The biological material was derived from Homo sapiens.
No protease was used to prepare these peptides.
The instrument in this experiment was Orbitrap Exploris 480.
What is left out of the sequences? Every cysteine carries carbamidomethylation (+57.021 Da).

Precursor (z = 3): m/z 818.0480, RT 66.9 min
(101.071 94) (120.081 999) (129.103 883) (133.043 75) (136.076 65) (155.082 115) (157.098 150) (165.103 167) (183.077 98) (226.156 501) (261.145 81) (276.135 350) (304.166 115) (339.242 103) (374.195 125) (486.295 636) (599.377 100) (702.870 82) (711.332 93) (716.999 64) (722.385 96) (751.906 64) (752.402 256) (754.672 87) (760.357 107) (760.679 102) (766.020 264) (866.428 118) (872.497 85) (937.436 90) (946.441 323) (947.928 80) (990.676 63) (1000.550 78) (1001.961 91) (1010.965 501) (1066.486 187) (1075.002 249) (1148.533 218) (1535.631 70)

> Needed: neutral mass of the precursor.
Neutral mass = 3 × (m/z − 1.00728) = 2451.122 Da.

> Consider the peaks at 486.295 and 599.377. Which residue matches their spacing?
Peak-to-peak difference 113.082; matches leucine or isoleucine (L/I), residue mass 113.084.

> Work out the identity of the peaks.
261.145 (y2), 486.295 (y4), 599.377 (y5), 872.497 (y7), 1000.550 (y9), 722.385 (y13(2+)), 866.428 (y15(2+)), 946.441 (y16(2+)), 1010.965 (y17(2+)), 1075.002 (y18(2+)), 716.999 (y18(3+)), 1148.533 (y19(2+)), 766.020 (y19(3+)), 157.098 (b2), 304.166 (b3), 937.436 (y16-H2O(2+)), 1001.961 (y17-H2O(2+)), 1066.486 (y18-NH3(2+)), 129.103 (a2), 226.156 (int PK), 276.135 (int FQ), 339.242 (int LPK), 101.071 (Q immonium), 120.081 (F immonium), 133.043 (C(cam) immonium)

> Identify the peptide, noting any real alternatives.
{"GVFQECCQAEDKGACLLPKIE": "secure, 99%"}